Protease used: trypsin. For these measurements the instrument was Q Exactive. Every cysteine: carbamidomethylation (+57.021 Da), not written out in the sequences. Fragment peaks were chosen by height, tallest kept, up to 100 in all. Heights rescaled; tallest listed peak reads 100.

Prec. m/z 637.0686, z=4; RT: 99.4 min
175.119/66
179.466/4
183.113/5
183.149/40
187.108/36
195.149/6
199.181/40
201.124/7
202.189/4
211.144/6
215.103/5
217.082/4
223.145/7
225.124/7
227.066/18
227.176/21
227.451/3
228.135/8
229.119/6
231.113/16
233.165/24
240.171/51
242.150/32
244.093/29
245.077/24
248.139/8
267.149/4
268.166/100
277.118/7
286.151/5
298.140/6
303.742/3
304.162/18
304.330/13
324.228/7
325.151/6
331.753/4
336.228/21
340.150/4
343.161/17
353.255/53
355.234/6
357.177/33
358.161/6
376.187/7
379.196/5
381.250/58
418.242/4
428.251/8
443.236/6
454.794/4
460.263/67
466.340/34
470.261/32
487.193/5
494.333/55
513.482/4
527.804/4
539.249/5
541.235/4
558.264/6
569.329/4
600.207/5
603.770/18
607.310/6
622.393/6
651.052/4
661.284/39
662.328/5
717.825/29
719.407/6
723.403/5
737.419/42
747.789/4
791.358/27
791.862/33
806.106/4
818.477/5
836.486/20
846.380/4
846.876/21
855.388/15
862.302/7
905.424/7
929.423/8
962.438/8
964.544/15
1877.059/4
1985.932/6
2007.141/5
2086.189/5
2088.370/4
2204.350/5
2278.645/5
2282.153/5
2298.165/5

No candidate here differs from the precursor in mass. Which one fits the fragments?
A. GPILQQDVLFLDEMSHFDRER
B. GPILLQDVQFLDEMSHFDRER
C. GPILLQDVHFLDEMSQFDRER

B, that is, GPILLQDVQFLDEMSHFDRER. Matched ions (b and y): 11 for A, 17 for B and 11 for C.

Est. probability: 98%
Annotated peaks: {"y1": 175.119, "y2": 304.162, "y3": 460.263, "y8++": 539.249, "y9++": 603.770, "y10++": 661.284, "y11++": 717.825, "y12++": 791.358, "y13++": 855.388, "y15++": 962.438, "b3": 268.166, "b4": 381.250, "b5": 494.333, "b6": 622.393, "b7": 737.419, "b8": 836.486, "b9": 964.544, "y2-H2O": 286.151, "y3-NH3": 443.236, "y4-NH3": 558.264, "y7-NH3": 929.423, "y13-H2O++": 846.380, "y13-NH3++": 846.876, "b7-H2O": 719.407, "b8-H2O": 818.477, "a3": 240.171, "a4": 353.255, "a5": 466.340, "int. PI-CO": 183.149, "int. DV-CO": 187.108, "int. IL-CO": 199.181, "int. LD-CO": 201.124, "int. PI": 211.144, "int. DV": 215.103, "int. DE-CO": 217.082, "int. DE-H2O": 227.066, "int. IL": 227.176, "int. VQ": 228.135, "int. LD": 229.119, "int. LQ": 242.150, "int. QD": 244.093, "int. DE": 245.077, "int. PIL": 324.228, "int. LDE-H2O": 340.150, "int. QDV": 343.161, "int. LLQ": 355.234, "int. LQD": 357.177, "int. LDE": 358.161, "int. FLD": 376.187, "int. LLQD": 470.261, "int. SHFD": 487.193, "y12++ isotope": 791.862}